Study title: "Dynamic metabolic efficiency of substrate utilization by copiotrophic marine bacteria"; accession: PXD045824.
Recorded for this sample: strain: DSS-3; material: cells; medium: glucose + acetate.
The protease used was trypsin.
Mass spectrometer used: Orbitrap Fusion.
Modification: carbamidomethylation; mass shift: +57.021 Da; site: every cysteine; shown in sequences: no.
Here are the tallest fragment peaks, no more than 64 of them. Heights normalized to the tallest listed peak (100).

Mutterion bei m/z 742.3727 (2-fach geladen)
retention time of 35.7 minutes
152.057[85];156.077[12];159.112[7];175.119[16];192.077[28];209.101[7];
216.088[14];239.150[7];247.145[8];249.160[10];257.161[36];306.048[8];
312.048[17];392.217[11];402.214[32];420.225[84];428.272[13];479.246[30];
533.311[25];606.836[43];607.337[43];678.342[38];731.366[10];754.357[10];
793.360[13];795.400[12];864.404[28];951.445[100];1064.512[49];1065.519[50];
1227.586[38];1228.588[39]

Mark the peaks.
239.150 → b3-H2O
257.161 → b3
392.217 → y4
402.214 → b4-H2O
420.225 → b4
479.246 → y5
533.311 → b5
678.342 → y7
793.360 → y8
864.404 → y9
951.445 → y10
1064.512 → y11
1065.519 → y11 iso1
1227.586 → y12
1228.588 → y12 iso1

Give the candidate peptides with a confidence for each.
GAKYISADAQSSSAK, probability 0.99

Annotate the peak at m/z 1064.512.
The peak at m/z 1064.512 belongs to y11, i.e. the last 11 residues (ISADAQSSSAK), charge 1+.